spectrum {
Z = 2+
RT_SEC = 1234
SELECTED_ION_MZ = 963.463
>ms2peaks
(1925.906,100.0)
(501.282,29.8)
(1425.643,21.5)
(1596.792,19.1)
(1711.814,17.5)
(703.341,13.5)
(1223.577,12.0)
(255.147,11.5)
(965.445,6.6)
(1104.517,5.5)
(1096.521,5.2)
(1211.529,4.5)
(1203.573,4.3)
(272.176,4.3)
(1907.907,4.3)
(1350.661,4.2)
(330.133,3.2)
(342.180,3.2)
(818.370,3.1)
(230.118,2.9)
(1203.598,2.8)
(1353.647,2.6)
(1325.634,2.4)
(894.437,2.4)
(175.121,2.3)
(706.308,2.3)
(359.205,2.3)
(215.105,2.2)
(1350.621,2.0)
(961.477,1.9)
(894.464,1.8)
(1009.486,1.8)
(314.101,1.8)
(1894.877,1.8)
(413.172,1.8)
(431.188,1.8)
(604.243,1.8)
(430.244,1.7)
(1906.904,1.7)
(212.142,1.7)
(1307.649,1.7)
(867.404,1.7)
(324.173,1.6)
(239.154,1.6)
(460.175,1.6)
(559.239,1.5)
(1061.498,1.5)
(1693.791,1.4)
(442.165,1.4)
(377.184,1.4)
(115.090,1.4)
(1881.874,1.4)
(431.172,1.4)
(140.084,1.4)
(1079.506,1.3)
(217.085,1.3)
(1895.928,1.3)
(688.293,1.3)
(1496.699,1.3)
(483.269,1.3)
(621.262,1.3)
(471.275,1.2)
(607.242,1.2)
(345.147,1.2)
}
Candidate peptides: {"VDDTQFVRFDSDAASPR": "secure, 99%"}
Elemental formula: C82H124N24O30
Matched intensity: 83%
Precursor neutral mass: 1924.911 Da
Residues whose order the peaks leave open: V1-D2, V7-R8, S11-D12
Peak labels: 175.12 = y1, 272.18 = y2, 359.21 = y3, 430.24 = y4, 501.28 = y5, 703.34 = y7, 818.37 = y8, 965.45 = y9, 1596.79 = y14, 1711.81 = y15, 215.11 = b2, 330.13 = b3, 431.17 = b4, 559.24 = b5, 706.31 = b6, 961.48 = b8, 1223.58 = b10, 1425.64 = b12, 1496.70 = b13, 255.15 = y2-NH3, 342.18 = y3-NH3, 483.27 = y5-H2O, 1104.52 = y10-NH3, 1203.57 = y11-NH3, 1350.66 = y12-NH3, 1693.79 = y15-H2O, 413.17 = b4-H2O, 688.29 = b6-H2O, 867.40 = b16-H2O²⁺, 1925.91 = parent, 217.09 = int(DT), 230.12 = int(TQ), 345.15 = int(DTQ), 377.18 = int(TQF), 460.18 = int(DDTQ)

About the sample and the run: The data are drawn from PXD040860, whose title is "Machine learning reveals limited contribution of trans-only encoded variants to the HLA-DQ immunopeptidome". The biological material was derived from Homo sapiens. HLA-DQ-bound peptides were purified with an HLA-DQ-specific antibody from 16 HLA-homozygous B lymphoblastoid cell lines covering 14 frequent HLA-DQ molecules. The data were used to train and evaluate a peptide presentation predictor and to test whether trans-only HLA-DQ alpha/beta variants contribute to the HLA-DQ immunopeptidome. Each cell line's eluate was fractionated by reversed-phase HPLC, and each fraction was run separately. The sample: run type: fraction series; strain: IHW09100; material: HLA-homozygous B lymphoblastoid cells; medium: RPMI with 15% fetal bovine serum and sodium pyruvate; extract: HLA-DQ-bound peptides (SPVL3 antibody affinity eluate); fraction: RP-HPLC fraction 20. No digest: the peptides were measured without adding a protease. Recorded on TripleTOF 5600.